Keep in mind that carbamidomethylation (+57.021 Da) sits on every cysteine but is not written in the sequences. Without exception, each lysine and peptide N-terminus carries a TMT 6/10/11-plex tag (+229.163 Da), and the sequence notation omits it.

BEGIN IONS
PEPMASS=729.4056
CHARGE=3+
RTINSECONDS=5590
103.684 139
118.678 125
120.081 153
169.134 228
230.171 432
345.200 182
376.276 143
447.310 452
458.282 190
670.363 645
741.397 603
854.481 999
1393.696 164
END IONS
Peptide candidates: {"DLPDALPVFIGENEAK": "probable"}
Formula: C94[13C]8H162N20[15N]2O30 | Monoisotopic mass: 2185.2036 Da | Share of listed intensity explained: 85% | Bonds covered: 7 of 15 | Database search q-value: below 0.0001 | Protein's organism: Danio rerio | Precursor neutral mass: 2185.195 Da
Labelled peaks:
* 376.276 = y1
* 447.310 = y2
* 345.200 = b1
* 458.282 = b2
* 670.363 = b4
* 741.397 = b5
* 854.481 = b6
* 120.081 = imm F
* 230.171 = intact tag

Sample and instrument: Sample source (organism): Danio rerio. Experimental condition: material: testis; time: 21 days exposure. Protease: trypsin. The spectra were recorded on Q Exactive.